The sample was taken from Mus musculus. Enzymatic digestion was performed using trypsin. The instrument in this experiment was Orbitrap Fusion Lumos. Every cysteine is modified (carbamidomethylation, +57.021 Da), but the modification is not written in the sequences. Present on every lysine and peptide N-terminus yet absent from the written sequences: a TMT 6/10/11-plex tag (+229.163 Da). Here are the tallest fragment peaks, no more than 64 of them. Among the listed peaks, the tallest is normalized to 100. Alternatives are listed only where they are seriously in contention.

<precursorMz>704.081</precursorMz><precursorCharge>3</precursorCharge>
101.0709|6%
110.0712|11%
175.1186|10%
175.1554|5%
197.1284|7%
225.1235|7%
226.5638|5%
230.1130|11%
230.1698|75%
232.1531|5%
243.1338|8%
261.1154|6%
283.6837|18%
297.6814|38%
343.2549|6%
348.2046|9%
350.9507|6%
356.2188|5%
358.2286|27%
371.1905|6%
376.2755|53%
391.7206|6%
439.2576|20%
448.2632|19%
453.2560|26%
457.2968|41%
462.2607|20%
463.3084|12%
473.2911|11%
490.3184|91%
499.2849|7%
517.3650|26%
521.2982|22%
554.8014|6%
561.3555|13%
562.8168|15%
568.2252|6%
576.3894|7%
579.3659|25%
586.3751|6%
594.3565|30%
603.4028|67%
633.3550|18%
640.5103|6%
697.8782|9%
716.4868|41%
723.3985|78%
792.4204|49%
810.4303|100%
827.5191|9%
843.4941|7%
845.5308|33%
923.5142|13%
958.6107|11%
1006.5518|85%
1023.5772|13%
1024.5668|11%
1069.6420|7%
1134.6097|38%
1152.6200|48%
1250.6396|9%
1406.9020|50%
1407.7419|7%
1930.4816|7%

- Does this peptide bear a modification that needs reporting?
  No modification to report.

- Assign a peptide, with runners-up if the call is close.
  QVHESLTQLELINK
How sure: confident

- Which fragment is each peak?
  101.0709 [imm(Q)] | 110.0712 [imm(H)] | 225.1235 [internal-LE-H2O] | 230.1130 [internal-TQ] | 230.1698 [intact tag] | 243.1338 [internal-LE] | 297.6814 [b3^2+] | 356.2188 [internal-LEL] | 358.2286 [b1] | 371.1905 [internal-QLE] | 376.2755 [y1] | 453.2560 [b6-H2O^2+] | 457.2968 [b2] | 462.2607 [b6^2+] | 473.2911 [y2-NH3] | 490.3184 [y2] | 586.3751 [y3-NH3] | 594.3565 [b3] | 603.4028 [y3] | 633.3550 [b9^2+] | 697.8782 [b10^2+] | 716.4868 [y4] | 723.3985 [b4] | 792.4204 [b5-H2O] | 810.4303 [b5] | 827.5191 [y5-H2O] | 845.5308 [y5] | 923.5142 [b6] | 958.6107 [y6] | 1006.5518 [b7-H2O] | 1024.5668 [b7] | 1069.6420 [y7-NH3] | 1134.6097 [b8-H2O] | 1152.6200 [b8]